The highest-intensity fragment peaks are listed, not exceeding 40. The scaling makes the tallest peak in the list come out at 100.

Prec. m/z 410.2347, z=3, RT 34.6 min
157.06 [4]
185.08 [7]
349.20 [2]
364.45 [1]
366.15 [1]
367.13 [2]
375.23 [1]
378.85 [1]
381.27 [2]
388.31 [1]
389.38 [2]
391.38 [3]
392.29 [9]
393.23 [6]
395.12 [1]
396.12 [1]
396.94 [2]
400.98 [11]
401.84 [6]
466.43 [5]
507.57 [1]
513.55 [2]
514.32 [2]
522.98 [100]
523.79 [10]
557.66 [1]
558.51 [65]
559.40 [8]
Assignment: IALEIDKGNQK
Confidence: confident, 99%
Mods: none
Calculated monoisotopic mass: 1227.6823 Da
Precursor mass error: -0.0 ppm
Share of listed intensity explained: 74%
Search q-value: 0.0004
Observed mass: 1227.682 Da
Peaks accounted for: 522.98 = y9++, 558.51 = y10++, 392.29 = b7++, 185.08 = b2, 466.43 = y8++, 157.06 = a2

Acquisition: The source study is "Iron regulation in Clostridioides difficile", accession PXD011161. The specimen is from Clostridioides difficile 050-P50-2011. Cells lysed by sonication in urea/thiourea/CHAPS buffer, acetone precipitation, SDS-PAGE with lanes cut into 10 slices, in-gel trypsin digestion; nanoLC (self-packed C18, 80 min acetic acid/acetonitrile gradient) on an Orbitrap Elite. Peptides were generated by digestion with trypsin. The peptide ions were fragmented by CID; the mass spectrometer was LTQ Orbitrap Elite. Low-resolution MS/MS; allow 0.5 m/z on fragment masses.